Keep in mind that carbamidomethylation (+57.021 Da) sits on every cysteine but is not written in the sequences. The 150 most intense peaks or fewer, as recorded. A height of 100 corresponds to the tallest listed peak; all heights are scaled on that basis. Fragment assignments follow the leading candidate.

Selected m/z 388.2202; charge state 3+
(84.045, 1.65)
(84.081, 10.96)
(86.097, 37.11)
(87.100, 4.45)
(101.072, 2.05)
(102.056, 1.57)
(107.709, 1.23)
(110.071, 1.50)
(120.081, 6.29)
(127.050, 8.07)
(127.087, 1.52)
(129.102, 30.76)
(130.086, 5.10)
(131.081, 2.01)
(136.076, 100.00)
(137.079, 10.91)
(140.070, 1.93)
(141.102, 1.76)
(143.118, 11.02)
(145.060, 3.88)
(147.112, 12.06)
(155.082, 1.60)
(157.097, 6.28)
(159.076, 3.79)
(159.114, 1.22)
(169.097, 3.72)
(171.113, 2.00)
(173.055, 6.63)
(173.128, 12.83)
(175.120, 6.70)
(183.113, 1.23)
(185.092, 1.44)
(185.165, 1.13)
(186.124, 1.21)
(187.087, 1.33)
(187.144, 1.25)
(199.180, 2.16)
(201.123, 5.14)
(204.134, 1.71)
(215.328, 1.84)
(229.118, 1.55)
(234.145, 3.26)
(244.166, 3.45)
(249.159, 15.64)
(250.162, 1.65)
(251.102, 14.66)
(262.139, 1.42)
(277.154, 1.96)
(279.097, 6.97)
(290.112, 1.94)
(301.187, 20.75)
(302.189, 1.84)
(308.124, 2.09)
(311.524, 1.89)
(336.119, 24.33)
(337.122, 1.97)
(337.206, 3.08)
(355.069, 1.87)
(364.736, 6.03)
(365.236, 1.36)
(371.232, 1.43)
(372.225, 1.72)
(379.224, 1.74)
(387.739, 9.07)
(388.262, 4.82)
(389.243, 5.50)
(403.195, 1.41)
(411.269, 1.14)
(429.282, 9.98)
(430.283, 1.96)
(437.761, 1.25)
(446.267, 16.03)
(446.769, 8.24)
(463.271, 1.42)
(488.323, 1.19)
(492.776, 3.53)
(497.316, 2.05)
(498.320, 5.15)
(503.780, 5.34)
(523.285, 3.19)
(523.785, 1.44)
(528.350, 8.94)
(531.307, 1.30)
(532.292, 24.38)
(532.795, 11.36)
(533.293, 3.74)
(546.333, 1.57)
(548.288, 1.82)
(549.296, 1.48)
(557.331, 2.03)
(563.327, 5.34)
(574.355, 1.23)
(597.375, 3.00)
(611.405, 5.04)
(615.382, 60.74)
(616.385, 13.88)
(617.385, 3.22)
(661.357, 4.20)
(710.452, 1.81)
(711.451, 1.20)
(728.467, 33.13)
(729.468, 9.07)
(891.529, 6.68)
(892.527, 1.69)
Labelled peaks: [(147.112, "y1 +K"), (244.166, "y2 +P"), (301.187, "y3 +G"), (429.282, "y4 +K"), (528.350, "y5 +V"), (615.382, "y6 +S"), (728.467, "y7 +L"), (364.736, "y7^2"), (891.529, "y8 +Y"), (446.267, "y8^2"), (503.780, "y9^2 +D"), (532.292, "y10^2 +G"), (157.097, "b2 +VG"), (130.086, "y1-NH3"), (411.269, "y4-H2O"), (597.375, "y6-H2O"), (710.452, "y7-H2O"), (523.285, "y10-H2O^2"), (129.102, "a2"), (127.087, "int. GP-CO"), (145.060, "int. GD-CO"), (155.082, "int. GP"), (173.055, "int. GD"), (173.128, "int. LS-CO"), (183.113, "int. LS-H2O"), (186.124, "int. KG"), (201.123, "int. LS"), (249.159, "int. YL-CO"), (251.102, "int. DY-CO"), (277.154, "int. YL"), (279.097, "int. DY"), (336.119, "int. GDY"), (372.225, "int. SVKG"), (84.081, "immonium K-NH3"), (86.097, "immonium L/I"), (136.076, "immonium Y"), (87.100, "immonium L/I 13C"), (137.079, "immonium Y 13C"), (250.162, "int. YL-CO 13C"), (302.189, "y3 13C"), (337.122, "int. GDY 13C"), (365.236, "y7^2 13C"), (430.283, "y4 13C"), (446.769, "y8^2 13C"), (523.785, "y10-H2O^2 13C"), (532.795, "y10^2 13C"), (533.293, "y10^2 13C2"), (616.385, "y6 13C"), (617.385, "y6 13C2"), (711.451, "y7-H2O 13C"), (729.468, "y7 13C"), (892.527, "y8 13C")]
Likeliest peptide: VGDYLSVKGPK (high)
Formula: C53H87N13O16; Calculated monoisotopic mass: 1161.6394 Da; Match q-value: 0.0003; Order not fixed by the main ion series: none

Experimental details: Proteolysis was carried out with trypsin. Which instrument? Q Exactive HF.